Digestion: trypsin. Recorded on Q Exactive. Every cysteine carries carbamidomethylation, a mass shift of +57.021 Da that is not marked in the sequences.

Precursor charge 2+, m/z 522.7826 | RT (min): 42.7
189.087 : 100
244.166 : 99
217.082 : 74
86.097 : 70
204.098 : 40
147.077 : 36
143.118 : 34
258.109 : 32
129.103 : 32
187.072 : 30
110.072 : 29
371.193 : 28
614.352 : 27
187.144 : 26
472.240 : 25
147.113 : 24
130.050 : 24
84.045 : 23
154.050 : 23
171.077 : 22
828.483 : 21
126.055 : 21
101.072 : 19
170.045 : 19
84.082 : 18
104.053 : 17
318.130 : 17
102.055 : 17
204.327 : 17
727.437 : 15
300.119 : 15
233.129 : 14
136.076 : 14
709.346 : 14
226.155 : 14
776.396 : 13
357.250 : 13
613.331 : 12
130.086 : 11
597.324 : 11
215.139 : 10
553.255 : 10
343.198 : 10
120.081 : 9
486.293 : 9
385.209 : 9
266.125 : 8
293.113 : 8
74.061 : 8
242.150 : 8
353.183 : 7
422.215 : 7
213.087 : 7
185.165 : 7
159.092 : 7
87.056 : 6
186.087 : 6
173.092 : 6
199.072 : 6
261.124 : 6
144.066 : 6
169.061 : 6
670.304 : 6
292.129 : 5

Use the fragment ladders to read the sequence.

The precursor has m/z 522.7826 and charge 2+, which gives a neutral mass of 1043.551 Da.

y ions: C-terminus first, starting mass water plus a proton (19.018):
y1 147.113: +128.095 = K
y2 244.166: +97.053 = P
y3 357.250: +113.084 = L/I
y4 486.293: +129.043 = E
y5 614.352: +128.059 = Q
y6 727.437: +113.085 = L/I
y7 828.483: +101.046 = T
Between the last y ion and the whole peptide (MH+): 216.07 = possibly D + T, or E + S

The b ions, taken from the N-terminus, build up from a proton (1.007):
b2 217.082: +216.075 = possibly D + T, or E + S
b3 318.130: +101.048 = T

These steps get as far as [216.075 Da]TLQELPK, leaving the gaps open. L is written for L/I.

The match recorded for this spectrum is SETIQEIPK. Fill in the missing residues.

216.075: SE, 216.075 by calculation
The whole peptide comes to 1043.550 Da, against 1043.551 measured.

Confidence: 99%
Marked peaks: 74.061 imm T | 84.045 imm E-H2O | 84.082 imm K-NH3 | 86.097 imm L/I | 101.072 imm Q | 102.055 imm E | 129.103 y1-H2O | 130.086 y1-NH3 | 147.113 y1 | 187.144 internal TI-CO | 189.087 a2 | 199.072 b2-H2O | 215.139 internal TI | 217.082 b2 | 226.155 y2-H2O | 242.150 internal IQ | 244.166 y2 | 258.109 internal QE | 300.119 b3-H2O | 318.130 b3 | 343.198 internal TIQ | 353.183 internal IQE-H2O | 357.250 y3 | 371.193 internal IQE | 472.240 internal ETIQ | 486.293 y4 | 597.324 y5-NH3 | 614.352 y5 | 670.304 b6-H2O | 727.437 y6 | 828.483 y7